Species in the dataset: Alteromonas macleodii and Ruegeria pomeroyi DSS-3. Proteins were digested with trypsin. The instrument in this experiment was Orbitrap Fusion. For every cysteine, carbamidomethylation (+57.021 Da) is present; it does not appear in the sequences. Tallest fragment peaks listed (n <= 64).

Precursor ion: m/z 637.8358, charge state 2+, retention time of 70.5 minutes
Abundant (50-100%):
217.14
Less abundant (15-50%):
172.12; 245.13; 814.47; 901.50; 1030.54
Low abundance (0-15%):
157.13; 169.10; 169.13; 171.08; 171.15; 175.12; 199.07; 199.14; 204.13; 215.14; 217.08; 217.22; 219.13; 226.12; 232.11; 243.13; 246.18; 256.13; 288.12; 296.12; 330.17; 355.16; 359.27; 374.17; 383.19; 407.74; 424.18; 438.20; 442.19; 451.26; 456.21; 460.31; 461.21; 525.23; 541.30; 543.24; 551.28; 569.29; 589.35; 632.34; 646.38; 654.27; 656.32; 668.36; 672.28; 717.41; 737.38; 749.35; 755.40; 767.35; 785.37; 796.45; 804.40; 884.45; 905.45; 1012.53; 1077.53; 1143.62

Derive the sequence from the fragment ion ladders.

Neutral mass 1273.657 Da (precursor m/z 637.8358, 2+).

y series, read from the C-terminus, beginning at water plus a proton (19.018):
y2 246.18: +227.16 = a gap that fits K + V (order open)
y3 359.27: +113.09 = L/I
y4 460.31: +101.04 = T
y5 589.35: +129.04 = E
y6 646.38: +57.03 = G
y7 717.41: +71.03 = A
y8 814.47: +97.06 = P
y9 901.50: +87.03 = S
y10 1030.54: +129.04 = E
y11 1143.62: +113.08 = L/I
The whole peptide (MH+) lies 131.04 above the last y ion, matching M

b ions: N-terminus first, starting mass one proton (1.007):
b2 245.13: +244.12 = a gap that fits F + P, or L/I + M (order open)
b3 374.17: +129.04 = E
b4 461.21: +87.04 = S

These steps get as far as MLESPAGETL<227.16>, leaving the gaps open. Any L could be I.

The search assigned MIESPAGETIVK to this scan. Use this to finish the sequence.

227.16 = VK (calculated 227.163)
Calculated mass 1273.659 Da; observed 1273.657 Da.

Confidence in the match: 99%
Annotation:
- internal PA, 169.10
- internal ES-H2O, 199.07
- internal TI, 215.14
- internal ES, 217.08
- a2, 217.14
- internal PAG, 226.12
- internal IE, 243.13
- b2, 245.13
- y2, 246.18
- internal SPA, 256.13
- internal GET, 288.12
- internal IES, 330.17
- internal PAGE, 355.16
- y3, 359.27
- b3, 374.17
- y8^2, 407.74
- y9^2, 451.26
- internal PAGET, 456.21
- y4, 460.31
- b4, 461.21
- internal PAGETI, 569.29
- y5, 589.35
- y6, 646.38
- y7, 717.41
- y8-H2O, 796.45
- y8, 814.47
- y9, 901.50
- y10-H2O, 1012.53
- y10, 1030.54
- y11, 1143.62